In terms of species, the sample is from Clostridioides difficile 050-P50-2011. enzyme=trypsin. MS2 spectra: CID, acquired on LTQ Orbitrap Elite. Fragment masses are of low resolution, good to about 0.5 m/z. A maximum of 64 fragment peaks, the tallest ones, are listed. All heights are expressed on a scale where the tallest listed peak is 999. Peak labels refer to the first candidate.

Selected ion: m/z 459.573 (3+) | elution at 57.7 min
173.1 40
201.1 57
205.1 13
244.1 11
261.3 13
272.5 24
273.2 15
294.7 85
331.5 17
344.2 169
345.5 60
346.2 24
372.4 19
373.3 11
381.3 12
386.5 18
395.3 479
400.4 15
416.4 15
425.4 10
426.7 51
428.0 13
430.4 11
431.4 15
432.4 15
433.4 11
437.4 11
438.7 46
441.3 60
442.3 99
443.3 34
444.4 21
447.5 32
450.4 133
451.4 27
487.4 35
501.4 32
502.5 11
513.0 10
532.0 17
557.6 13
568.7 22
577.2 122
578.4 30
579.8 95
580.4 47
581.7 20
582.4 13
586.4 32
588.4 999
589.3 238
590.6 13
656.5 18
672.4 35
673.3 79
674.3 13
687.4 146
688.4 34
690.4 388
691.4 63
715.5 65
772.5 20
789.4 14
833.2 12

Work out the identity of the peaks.
y4 (501.4) | y5 +S (588.4) | y5++ (294.7) | y6 +V (687.4) | y6++ (344.2) | b2 +TV (201.1) | b5 +FDN (577.2) | b6 +L (690.4) | b7++ +V (395.3) | b8++ +S (438.7) | y10-H2O++ (579.8) | b6-H2O (672.4) | b6-NH3 (673.3) | a2 (173.1) | y4 iso1 (502.5) | b5 iso1 (578.4) | y5 iso1 (589.3) | b6-NH3 iso1 (674.3) | y6 iso1 (688.4) | b6 iso1 (691.4)

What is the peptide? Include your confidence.
TVFDNLVSEQPK 0.99

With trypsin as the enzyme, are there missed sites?
No.